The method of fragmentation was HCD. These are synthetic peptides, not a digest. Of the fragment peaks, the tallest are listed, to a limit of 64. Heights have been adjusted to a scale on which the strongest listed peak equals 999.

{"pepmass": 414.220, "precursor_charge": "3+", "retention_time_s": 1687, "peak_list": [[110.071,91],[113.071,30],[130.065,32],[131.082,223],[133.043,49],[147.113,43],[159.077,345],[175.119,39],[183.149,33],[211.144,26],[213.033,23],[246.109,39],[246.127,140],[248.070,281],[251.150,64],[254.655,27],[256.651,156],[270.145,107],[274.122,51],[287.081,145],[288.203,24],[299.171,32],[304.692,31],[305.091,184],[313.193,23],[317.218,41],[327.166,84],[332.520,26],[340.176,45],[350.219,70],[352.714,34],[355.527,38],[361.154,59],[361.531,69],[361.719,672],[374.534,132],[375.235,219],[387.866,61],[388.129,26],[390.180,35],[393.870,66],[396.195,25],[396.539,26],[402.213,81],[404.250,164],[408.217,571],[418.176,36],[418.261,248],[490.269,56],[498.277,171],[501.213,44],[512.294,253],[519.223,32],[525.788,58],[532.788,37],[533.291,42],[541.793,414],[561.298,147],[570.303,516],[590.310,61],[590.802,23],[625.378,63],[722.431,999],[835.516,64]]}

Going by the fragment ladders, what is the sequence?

Given a precursor m/z of 414.220 and a charge of 3+, the neutral mass equals 1239.638 Da.

We read the y series from the C-terminus, starting from water plus a proton (19.018):
y1 175.119: +156.101 = R
y2 288.203: +113.084 = L/I
y3 375.235: +87.032 = S
y4 512.294: +137.059 = H
y5 625.378: +113.084 = L/I
y6 722.431: +97.053 = P
y7 835.516: +113.085 = L/I
Delta (MH+ - last y): 405.13 = a stretch of undetermined residues

b ladder, starting at 1.007 for a proton, read from the N-terminus:
b2 159.077: +158.070 = a gap, perhaps A + S, or G + T
b3 246.109: +87.032 = S
b5 519.223: +273.114 = a gap, perhaps C(+57.02) + L/I, or S + W

b 246.109 plus y 835.516 differs from the neutral mass plus two protons by 160.03 = C(+57.02)

Combined: <158.070>SC(cam)LPLHSLR. These steps give only the mass of each gap. L stands for leucine or isoleucine, which have the same mass.

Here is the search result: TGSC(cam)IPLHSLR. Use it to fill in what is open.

158.070: TG, 158.069 by calculation
The whole peptide comes to 1239.639 Da, against 1239.638 measured.

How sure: 0.99
Annotated peaks: y1 +R at 175.119 | y2 +L at 288.203 | y3 +S at 375.235 | y4 +H at 512.294 | y4++ at 256.651 | y5 +L at 625.378 | y5++ at 313.193 | y6 +P at 722.431 | y6++ at 361.719 | y7 +I at 835.516 | y7++ at 418.261 | y8++ +C(cam) at 498.277 | y8+++ at 332.520 | y9++ +S at 541.793 | y9+++ at 361.531 | y10++ +G at 570.303 | b2 +TG at 159.077 | b3 +S at 246.109 | b5 +C(cam)I at 519.223 | y6-H2O++ at 352.714 | y9-H2O++ at 532.788 | y10-H2O++ at 561.298 | b4-H2O at 388.129 | b5-H2O at 501.213 | a2 at 131.082 | p-H2O+++ at 408.217 | internal-IP-CO at 183.149 | internal-IP at 211.144 | internal-C(cam)I-CO at 246.127 | internal-SC(cam) at 248.070 | internal-LH at 251.150 | internal-C(cam)I at 274.122 | internal-GSC(cam)-H2O at 287.081 | internal-GSC(cam) at 305.091 | internal-SC(cam)I at 361.154 | internal-GSC(cam)I at 418.176 | H immonium at 110.071 | C(cam) immonium at 133.043 | y9-H2O++ M+1 at 533.291